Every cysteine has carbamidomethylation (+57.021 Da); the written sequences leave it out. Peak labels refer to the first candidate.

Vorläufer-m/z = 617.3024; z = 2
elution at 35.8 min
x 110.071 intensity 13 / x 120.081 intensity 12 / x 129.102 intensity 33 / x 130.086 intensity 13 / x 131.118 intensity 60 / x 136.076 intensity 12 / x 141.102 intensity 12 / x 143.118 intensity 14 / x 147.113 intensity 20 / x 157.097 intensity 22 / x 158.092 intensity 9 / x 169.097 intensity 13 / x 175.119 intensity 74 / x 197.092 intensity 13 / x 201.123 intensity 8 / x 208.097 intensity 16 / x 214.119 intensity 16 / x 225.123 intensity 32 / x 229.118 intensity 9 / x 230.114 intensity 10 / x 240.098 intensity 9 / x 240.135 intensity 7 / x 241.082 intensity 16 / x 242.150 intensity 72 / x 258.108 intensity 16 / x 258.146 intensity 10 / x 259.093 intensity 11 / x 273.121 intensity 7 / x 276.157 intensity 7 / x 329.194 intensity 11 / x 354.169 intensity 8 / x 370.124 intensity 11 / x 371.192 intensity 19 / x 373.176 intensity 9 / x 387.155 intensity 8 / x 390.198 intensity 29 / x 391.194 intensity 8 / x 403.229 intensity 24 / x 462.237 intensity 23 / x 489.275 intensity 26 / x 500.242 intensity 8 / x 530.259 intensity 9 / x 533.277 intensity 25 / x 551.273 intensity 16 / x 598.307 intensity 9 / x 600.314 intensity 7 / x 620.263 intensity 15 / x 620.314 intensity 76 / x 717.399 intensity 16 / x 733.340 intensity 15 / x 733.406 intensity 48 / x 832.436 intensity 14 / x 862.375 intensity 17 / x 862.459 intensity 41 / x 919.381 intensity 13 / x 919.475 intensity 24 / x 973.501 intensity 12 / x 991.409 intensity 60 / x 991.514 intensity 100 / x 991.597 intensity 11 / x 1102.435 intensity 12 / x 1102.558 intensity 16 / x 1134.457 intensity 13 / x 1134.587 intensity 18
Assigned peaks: y1+ +K 147.113 | y2+ +E 276.157 | y3+ +N 390.198 | b2+ +VG 157.097 | b3+ +G 214.119 | y1-NH3+ 130.086 | y2-H2O+ 258.146 | y3-NH3+ 373.176 | a2+ 129.102
Top candidate: VGGTSDVEVNEK
Certainty: 0.85
Not ruled out: none close
Mods: none
Elemental formula: C50H84N14O22
Theoretical neutral mass: 1232.5885 Da
Error: +1.4 ppm
Intensity explained: 12%
Cleavages seen: 5 of 11

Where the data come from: The material is from Homo sapiens. Sample details: clinical group: histologically normal; time: adult; material: adrenal gland; extract: SDS-PAGE gel protein fractionation; method: gel fractionation, LTQ Orbitrap Elite; fraction: 12. The sample was digested using trypsin. Fragmented by HCD.